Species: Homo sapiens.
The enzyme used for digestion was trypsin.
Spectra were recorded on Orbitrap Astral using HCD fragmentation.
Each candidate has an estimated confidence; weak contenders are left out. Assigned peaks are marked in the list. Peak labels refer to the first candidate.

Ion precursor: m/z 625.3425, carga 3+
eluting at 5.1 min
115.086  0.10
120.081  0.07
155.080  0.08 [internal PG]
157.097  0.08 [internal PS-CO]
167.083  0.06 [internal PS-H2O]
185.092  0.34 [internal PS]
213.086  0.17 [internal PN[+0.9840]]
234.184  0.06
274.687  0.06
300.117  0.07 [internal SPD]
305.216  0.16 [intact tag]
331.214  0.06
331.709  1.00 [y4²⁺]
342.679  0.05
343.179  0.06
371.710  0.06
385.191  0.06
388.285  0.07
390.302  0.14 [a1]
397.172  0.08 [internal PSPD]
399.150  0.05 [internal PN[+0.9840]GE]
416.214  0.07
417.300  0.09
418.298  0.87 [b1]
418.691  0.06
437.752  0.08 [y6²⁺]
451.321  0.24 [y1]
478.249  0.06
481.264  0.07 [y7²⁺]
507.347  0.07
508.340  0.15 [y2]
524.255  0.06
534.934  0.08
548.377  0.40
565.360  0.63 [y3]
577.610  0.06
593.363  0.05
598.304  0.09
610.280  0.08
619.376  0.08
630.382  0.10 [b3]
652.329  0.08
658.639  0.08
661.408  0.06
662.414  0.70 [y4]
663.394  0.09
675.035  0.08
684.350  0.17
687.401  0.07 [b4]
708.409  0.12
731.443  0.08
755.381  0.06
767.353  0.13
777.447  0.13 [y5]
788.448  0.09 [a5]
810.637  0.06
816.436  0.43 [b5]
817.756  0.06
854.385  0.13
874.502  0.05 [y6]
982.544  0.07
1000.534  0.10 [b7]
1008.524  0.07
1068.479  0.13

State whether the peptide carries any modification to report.
Yes. Modification list: a TMTpro tag on the N-terminus, deamidation on N3 and a TMTpro tag on K13.

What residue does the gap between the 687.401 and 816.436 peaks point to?
Measured gap 129.035 versus residue mass 129.043: a match to glutamate (E).

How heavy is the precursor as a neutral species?
Result 1873.006 Da; calc: (m/z − 1.00728) × 3.

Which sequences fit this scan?
1) [+304.2071]-LPN[+0.9840]GEPSPDPGGK[+304.2071]	98%

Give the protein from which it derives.
TSC22 domain family protein 4 (TSC22D4, Q9Y3Q8), residues 43 to 55.

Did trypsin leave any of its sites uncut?
No site was missed.

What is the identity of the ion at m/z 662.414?
Ion: y4. m/z: 662.414. Corresponds to the last 4 residues (PGGK), charge 1+.

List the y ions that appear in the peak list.
y1, y2, y3, y4, y5, y6 and y7.